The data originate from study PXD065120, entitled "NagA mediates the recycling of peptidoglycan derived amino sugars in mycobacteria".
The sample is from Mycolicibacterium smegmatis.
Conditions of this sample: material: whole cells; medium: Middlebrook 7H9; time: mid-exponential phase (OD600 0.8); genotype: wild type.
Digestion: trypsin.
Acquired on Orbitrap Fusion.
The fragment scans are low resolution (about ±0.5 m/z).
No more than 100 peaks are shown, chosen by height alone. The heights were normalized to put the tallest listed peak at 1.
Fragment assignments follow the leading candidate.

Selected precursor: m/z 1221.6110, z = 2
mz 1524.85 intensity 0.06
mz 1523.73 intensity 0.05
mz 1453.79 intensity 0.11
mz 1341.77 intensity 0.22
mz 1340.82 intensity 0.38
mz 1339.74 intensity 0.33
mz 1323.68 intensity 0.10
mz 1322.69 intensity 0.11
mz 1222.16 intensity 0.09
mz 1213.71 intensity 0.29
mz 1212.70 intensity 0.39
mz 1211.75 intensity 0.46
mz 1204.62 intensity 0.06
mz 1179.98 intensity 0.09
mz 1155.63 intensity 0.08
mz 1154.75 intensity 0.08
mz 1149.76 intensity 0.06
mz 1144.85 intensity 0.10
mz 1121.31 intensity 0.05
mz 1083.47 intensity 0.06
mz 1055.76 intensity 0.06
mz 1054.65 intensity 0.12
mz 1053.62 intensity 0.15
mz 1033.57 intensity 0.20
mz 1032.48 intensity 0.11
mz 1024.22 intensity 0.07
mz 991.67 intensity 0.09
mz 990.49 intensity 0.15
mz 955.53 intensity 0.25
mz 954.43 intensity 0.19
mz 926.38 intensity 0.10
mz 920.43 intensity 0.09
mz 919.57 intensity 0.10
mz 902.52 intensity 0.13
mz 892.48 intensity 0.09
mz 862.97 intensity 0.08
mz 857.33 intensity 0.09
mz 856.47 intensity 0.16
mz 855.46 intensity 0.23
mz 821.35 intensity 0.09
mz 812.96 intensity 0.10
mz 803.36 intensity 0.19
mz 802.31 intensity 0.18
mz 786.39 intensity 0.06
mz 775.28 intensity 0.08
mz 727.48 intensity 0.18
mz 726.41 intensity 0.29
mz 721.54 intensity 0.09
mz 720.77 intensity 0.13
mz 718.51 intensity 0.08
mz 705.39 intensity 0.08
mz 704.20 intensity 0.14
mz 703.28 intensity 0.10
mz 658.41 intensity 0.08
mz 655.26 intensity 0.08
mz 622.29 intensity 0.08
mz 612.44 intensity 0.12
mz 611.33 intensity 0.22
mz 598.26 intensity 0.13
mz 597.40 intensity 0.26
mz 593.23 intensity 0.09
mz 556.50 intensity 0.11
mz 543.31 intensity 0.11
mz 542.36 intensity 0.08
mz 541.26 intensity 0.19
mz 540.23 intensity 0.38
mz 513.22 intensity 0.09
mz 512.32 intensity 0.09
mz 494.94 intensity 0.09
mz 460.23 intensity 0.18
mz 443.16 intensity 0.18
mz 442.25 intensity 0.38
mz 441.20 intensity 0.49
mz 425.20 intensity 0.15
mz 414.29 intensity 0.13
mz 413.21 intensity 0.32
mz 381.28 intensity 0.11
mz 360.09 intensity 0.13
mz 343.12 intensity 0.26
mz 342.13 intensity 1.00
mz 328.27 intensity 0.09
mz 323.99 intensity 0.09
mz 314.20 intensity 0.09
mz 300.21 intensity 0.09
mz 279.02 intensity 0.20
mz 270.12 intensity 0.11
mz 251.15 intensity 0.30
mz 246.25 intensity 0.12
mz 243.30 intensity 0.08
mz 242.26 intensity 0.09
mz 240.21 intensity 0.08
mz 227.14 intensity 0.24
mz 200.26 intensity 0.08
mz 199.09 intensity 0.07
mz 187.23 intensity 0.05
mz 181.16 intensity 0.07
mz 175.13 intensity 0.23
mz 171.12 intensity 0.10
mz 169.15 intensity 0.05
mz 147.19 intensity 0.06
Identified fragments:
- 175.13: y1 +R
- 246.25: y2 +A
- 460.23: y4 +TL
- 597.40: y5 +H
- 726.41: y6 +E
- 855.46: y7 +E
- 954.43: y8 +V
- 1053.62: y9 +V
- 1154.75: y10 +T
- 1211.75: y11 +G
- 1339.74: y12 +Q
- 1523.73: y14 +AL
- 279.02: b2 +DY
- 990.49: b9
- 1322.69: y12-17
- 703.28: b6-18
- 802.31: b7-18
- 251.15: a2
- 598.26: y5 isotope
- 856.47: y7 isotope
- 991.67: b9 isotope
- 1054.65: y9 isotope
- 1323.68: y12-17 isotope
- 1524.85: y14 isotope
Best hit: DYTPEDVVALQGTVVEEHTLAR
ID confidence: 99%
Not ruled out: none
Modified residues: none
Formula: C106H168N28O38
Calculated monoisotopic mass: 2441.2074 Da
Precursor mass error: +0.0 ppm
Share of listed intensity explained: 28%
Cleavages seen: 14 of 21
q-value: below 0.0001
Observed mass: 2441.207 Da